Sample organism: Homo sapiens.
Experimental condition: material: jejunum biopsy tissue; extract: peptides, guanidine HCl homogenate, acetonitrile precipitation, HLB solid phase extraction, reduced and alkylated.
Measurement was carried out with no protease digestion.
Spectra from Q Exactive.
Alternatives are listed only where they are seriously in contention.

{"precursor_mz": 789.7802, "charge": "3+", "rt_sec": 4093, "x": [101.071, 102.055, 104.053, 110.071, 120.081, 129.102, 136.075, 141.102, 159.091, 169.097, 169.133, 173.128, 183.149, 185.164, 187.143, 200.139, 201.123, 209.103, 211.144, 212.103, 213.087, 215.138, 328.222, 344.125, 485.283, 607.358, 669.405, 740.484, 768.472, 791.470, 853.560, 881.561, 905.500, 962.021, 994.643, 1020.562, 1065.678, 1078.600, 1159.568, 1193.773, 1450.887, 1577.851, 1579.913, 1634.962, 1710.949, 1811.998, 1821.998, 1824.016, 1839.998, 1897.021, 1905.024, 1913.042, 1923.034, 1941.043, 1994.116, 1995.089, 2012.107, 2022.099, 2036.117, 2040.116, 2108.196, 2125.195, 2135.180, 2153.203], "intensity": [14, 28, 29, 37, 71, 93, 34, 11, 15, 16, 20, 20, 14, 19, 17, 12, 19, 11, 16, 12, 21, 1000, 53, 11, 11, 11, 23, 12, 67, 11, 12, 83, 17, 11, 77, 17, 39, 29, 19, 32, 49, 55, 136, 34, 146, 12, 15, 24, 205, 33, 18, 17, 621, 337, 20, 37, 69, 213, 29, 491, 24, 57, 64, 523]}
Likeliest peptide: (+42.01)-ASKRALVILAKGAEEMETVIPV (0.99)
Formula: C105H183N27O32S
Calculated monoisotopic mass: 2366.3243 Da
Backbone bonds with an ion: 15 of 21
Observed mass: 2366.319 Da
Peaks accounted for:
mz,ion
215.138,y_2
328.222,y_3
1811.998,y_17
485.283,b_4
669.405,b_6
768.472,b_7
881.561,b_8
994.643,b_9
1065.678,b_10
1193.773,b_11
1450.887,b_14
1579.913,b_15
1710.949,b_16
1839.998,b_17
1941.043,b_18
2040.116,b_19
1020.562,b_19++
2153.203,b_20
1821.998,b_17-H2O
1923.034,b_18-H2O
962.021,b_18-H2O++
2022.099,b_19-H2O
2135.180,b_20-H2O
853.560,a_8
1913.042,a_18
2125.195,a_20
173.128,TV-CO internal
183.149,IP-CO internal
200.139,AK internal
201.123,TV internal
211.144,IP internal
102.055,E immonium
104.053,M immonium